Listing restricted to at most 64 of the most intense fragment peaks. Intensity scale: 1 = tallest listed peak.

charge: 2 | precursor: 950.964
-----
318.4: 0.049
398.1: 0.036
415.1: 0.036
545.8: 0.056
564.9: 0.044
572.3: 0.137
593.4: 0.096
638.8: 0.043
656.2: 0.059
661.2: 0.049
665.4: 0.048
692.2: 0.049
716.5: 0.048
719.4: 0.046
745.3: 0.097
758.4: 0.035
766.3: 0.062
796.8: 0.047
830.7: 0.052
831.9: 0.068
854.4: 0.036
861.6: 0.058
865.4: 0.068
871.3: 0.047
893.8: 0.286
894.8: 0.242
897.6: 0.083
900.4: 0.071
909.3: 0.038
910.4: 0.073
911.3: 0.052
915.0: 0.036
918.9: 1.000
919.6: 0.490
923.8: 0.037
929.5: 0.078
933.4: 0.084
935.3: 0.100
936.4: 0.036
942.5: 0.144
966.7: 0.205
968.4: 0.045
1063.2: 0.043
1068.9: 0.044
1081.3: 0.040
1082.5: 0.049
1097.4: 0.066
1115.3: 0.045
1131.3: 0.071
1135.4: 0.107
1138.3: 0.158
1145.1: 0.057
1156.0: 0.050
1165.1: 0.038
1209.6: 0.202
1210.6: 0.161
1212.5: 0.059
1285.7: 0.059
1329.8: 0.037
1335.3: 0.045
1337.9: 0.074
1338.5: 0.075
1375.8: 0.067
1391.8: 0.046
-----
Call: DSM[Oxidation]TIKAGDTVWAYAQK
Reliability: almost certain
Formula: C83H129N21O28S
Calculated monoisotopic mass: 1899.9037 Da
Explained intensity: 25%
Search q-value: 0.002
Organism: Lactiplantibacillus plantarum
Observed mass: 1899.913 Da
Termini: one end was not made by the enzyme
Order not fixed by the main ion series: S2-K6, G8-D9, W12-K17
Explained peaks: {"766.3": "y6", "865.4": "y7", "966.7": "y8", "1138.3": "y10", "1209.6": "y11", "893.8": "y16^2", "692.2": "b6", "935.3": "b9", "1135.4": "b11", "745.3": "b7-H2O", "936.4": "b9 M+1", "1210.6": "y11 M+1"}

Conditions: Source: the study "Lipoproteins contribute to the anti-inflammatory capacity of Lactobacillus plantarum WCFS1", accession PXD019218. The material is from Lactiplantibacillus plantarum WCFS1. Experimental condition: strain: WCFS1; material: culture supernatant proteins; medium: chemically defined medium; extract: TCA precipitation, SDS-PAGE gel slices; genotype: wild type; fraction: gel slice 3. The enzyme used for digestion was trypsin. The spectra come from LTQ Orbitrap, and fragmentation was by CID. Low-resolution MS/MS; allow 0.5 m/z on fragment masses.